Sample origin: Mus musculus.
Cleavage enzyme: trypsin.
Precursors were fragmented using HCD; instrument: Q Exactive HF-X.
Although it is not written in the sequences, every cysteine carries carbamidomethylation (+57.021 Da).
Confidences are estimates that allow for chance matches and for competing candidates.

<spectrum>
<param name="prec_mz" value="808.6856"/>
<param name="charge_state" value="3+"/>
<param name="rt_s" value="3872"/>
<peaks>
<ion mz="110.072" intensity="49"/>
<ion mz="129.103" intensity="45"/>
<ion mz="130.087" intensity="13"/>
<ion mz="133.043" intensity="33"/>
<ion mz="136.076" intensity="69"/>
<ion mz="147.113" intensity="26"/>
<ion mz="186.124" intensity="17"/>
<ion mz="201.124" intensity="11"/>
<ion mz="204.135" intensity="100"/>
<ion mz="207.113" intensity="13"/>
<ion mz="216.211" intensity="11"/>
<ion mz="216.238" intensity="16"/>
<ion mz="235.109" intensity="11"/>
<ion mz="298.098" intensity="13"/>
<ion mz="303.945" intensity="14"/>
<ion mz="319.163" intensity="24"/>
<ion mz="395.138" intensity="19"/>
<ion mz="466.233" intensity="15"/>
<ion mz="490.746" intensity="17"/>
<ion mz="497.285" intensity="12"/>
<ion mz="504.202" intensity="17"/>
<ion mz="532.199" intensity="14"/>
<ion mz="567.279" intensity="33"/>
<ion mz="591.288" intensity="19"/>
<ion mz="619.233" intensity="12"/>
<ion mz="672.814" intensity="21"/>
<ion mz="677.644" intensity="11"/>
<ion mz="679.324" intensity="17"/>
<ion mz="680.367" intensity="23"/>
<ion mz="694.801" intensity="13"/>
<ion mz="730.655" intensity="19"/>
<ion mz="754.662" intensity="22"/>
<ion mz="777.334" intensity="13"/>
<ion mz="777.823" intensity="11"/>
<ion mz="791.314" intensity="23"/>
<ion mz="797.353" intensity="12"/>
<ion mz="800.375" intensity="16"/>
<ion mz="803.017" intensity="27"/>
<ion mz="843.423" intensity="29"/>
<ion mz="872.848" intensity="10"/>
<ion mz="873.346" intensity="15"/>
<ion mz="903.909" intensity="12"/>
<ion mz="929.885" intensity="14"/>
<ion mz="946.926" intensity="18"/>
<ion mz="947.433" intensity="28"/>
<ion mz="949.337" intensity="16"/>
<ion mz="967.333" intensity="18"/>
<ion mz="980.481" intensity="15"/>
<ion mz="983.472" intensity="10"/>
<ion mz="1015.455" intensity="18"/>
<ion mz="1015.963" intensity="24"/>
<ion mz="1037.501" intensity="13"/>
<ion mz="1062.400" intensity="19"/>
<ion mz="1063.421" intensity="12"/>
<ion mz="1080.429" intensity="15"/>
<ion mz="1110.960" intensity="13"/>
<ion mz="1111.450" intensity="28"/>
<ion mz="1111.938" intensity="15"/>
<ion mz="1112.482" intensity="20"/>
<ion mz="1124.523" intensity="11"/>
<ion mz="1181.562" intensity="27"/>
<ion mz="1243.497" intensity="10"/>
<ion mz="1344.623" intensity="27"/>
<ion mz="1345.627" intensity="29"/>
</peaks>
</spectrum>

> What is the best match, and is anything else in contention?
1) YACHSTCSIYGSGHYITFDGK 99%

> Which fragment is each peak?
immonium H at 110.07, y1-H2O+ at 129.10, y1-NH3+ at 130.09, immonium C(cam) at 133.04, immonium Y at 136.08, y1+ at 147.11, y2-H2O+ at 186.12, internal SI at 201.12, y2+ at 204.14, a2+ at 207.11, b2+ at 235.11, internal CH at 298.10, y3+ at 319.16, b3+ at 395.14, y4+ at 466.23, y8++ at 490.75, a4+ at 504.20, b4+ at 532.20, y5+ at 567.28, y11++ at 591.29, b5+ at 619.23, y12++ at 672.81, y6+ at 680.37, y19+++ at 730.66, b14++ at 791.31, p-NH3+++ at 803.02, y7+ at 843.42, b15++ at 872.85, b15++ 13C at 873.35, y17++ at 946.93, y17++ 13C at 947.43, b8-H2O+ at 949.34, b8+ at 967.33, y8+ at 980.48, y18++ at 1015.46, y18++ 13C at 1015.96, y9+ at 1037.50, b9-H2O+ at 1062.40, b9+ at 1080.43, b19++ at 1110.96, y10+ at 1124.52, y11+ at 1181.56, b10+ at 1243.50, y12+ at 1344.62, y12+ 13C at 1345.63